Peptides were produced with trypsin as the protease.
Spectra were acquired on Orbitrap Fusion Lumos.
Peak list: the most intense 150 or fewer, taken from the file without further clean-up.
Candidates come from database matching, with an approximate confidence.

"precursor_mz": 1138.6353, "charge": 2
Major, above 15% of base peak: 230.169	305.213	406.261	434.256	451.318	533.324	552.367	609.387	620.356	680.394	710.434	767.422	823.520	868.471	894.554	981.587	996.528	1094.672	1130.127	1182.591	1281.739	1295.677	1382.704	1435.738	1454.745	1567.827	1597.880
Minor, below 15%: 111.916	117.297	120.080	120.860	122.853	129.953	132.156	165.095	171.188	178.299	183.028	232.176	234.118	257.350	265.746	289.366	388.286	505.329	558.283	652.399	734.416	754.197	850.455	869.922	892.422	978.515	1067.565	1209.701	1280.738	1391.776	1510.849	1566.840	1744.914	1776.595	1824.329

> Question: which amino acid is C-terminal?
Lysine, i.e. K.

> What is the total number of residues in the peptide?
Its length is 16 residues.

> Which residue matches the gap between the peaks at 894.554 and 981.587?
Taking the difference yields 87.033, in agreement with serine (S), residue mass 87.032.

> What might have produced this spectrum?
- (tmtpro)-EVFSTQADLSAITGTK(tmtpro) (confidence 99%)

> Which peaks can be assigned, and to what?
120.080 is immonium F; 305.213 is cleaved tag; 406.261 is a1; 434.256 is b1; 451.318 is y1; 505.329 is a2; 533.324 is b2; 552.367 is y2; 609.387 is y3; 652.399 is a3; 680.394 is b3; 710.434 is y4; 767.422 is b4; 823.520 is y5; 850.455 is b5-H2O; 868.471 is b5; 894.554 is y6; 978.515 is b6-H2O; 981.587 is y7; 996.528 is b6; 1067.565 is b7; 1094.672 is y8; 1130.127 is parent-NH3 2+; 1182.591 is b8; 1209.701 is y9; 1280.738 is y10; 1295.677 is b9; 1382.704 is b10; 1391.776 is y11-NH3; 1435.738 is b11-H2O; 1566.840 is b12